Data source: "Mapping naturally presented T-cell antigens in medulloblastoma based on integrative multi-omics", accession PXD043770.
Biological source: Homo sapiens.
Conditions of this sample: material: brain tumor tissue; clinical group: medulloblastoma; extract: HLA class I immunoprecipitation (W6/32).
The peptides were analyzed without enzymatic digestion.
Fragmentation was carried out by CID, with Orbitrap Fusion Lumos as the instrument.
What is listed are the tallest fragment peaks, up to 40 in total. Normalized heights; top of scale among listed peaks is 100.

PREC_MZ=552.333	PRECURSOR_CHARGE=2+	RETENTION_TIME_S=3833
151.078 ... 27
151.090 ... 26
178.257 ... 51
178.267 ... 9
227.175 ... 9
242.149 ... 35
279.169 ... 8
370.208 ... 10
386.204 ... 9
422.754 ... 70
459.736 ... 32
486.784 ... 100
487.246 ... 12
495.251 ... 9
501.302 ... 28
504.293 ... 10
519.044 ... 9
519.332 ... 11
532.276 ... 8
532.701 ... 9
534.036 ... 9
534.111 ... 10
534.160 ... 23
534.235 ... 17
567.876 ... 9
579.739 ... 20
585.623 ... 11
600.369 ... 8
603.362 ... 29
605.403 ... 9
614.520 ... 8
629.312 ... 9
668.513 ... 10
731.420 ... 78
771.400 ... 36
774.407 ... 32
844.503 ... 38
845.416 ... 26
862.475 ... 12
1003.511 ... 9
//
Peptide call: RAYIVQLQI (prob. 0.99)
Modified residues: none | Formula: C51H86N14O13 | Cleavages seen: 5 of 8 | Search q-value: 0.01
Ion assignments: 242.15 (y(2)-H2O), 370.21 (int(QLQ)), 422.75 (b(7)(2+)), 486.78 (b(8)(2+)), 501.30 (y(4)), 504.29 (b(4)), 600.37 (y(5)), 603.36 (b(5)), 731.42 (b(6)), 844.50 (b(7))